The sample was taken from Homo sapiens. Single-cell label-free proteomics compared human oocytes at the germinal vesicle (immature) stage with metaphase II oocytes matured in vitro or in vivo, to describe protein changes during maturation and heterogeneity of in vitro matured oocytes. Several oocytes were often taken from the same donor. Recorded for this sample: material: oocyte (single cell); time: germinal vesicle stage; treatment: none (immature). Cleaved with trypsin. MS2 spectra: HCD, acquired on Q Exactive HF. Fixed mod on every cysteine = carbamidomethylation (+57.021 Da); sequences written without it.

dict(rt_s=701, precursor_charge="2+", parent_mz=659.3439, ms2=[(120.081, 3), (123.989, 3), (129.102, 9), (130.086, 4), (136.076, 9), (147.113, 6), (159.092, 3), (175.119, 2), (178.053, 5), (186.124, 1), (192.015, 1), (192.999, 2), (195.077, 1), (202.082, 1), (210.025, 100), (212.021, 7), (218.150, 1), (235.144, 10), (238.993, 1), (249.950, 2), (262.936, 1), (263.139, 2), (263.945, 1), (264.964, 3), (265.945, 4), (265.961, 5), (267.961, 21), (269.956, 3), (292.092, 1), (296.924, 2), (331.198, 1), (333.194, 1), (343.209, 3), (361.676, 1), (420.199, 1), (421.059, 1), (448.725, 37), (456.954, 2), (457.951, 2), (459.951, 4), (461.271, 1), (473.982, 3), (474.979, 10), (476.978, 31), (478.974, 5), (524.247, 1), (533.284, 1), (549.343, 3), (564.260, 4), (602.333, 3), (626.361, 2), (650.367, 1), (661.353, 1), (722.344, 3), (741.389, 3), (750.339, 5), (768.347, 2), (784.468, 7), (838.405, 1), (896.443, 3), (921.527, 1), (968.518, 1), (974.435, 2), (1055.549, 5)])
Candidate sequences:
1. YVSNIDGTHIAK, medium
Assigned peaks: 129.102 (y1-H2O); 130.086 (y1-NH3); 136.076 (immonium Y); 147.113 (y1); 218.150 (y2); 235.144 (a2); 263.139 (b2); 626.361 (y6); 741.389 (y7); 968.518 (y9); 1055.549 (y10)